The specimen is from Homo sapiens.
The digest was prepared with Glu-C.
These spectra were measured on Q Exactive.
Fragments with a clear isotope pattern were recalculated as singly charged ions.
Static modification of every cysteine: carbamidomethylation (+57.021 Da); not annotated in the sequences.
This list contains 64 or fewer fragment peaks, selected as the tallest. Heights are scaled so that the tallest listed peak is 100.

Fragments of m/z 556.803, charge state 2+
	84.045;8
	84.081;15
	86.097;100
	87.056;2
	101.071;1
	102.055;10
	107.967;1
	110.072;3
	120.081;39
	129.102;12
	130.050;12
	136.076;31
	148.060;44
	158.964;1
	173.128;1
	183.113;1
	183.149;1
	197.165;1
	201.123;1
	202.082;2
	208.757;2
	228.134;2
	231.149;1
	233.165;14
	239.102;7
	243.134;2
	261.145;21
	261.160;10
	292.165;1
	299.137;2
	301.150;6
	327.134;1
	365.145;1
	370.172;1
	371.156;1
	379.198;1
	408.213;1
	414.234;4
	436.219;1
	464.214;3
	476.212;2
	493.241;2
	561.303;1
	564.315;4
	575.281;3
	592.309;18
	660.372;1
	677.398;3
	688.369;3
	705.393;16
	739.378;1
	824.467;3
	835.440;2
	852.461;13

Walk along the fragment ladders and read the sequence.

Precursor (2+) at m/z 556.803: neutral mass 1111.591 Da.

y series (read from the C-terminus; start 19.018, water plus a proton):
y1 148.060: +129.042 = E
y2 261.145: +113.085 = L/I
y3 408.213: +147.068 = F
Last y ion to MH+: 704.39 = an unassigned stretch

b series, read from the N-terminus, beginning at a proton (1.007):
b2 292.165: +291.158 = tentatively K + Y, order unknown
b3 379.198: +87.033 = S
b4 493.241: +114.043 = N
b5 592.309: +99.068 = V
b6 705.393: +113.084 = L/I
b7 852.461: +147.068 = F
From the final b ion to the whole peptide (MH+ minus water): 242.13 = tentatively E + L/I, or K + N, order unknown

Combined: <291.158>SNVLFLE. These steps give only the mass of each gap. I and L are not distinguished.

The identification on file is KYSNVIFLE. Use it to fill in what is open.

291.158 Da is KY, whose residues add up to 291.158.
The whole peptide comes to 1111.591 Da, against 1111.591 measured.

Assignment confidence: 99%
Assignments:
* 84.05 = immonium E-H2O
* 84.08 = immonium K-NH3
* 86.10 = immonium L/I
* 87.06 = immonium N
* 102.06 = immonium E
* 120.08 = immonium F
* 130.05 = y1-H2O
* 136.08 = immonium Y
* 148.06 = y1
* 202.08 = int(SN)
* 233.17 = int(IF-CO)
* 243.13 = y2-H2O
* 261.15 = y2
* 261.16 = int(IF)
* 292.17 = b2
* 301.15 = int(SNV)
* 365.15 = int(YSN)
* 379.20 = b3
* 408.21 = y3
* 414.23 = int(SNVI)
* 464.21 = int(YSNV)
* 476.21 = b4-NH3
* 493.24 = b4
* 564.32 = a5
* 575.28 = b5-NH3
* 592.31 = b5
* 677.40 = a6
* 688.37 = b6-NH3
* 705.39 = b6
* 824.47 = a7
* 835.44 = b7-NH3
* 852.46 = b7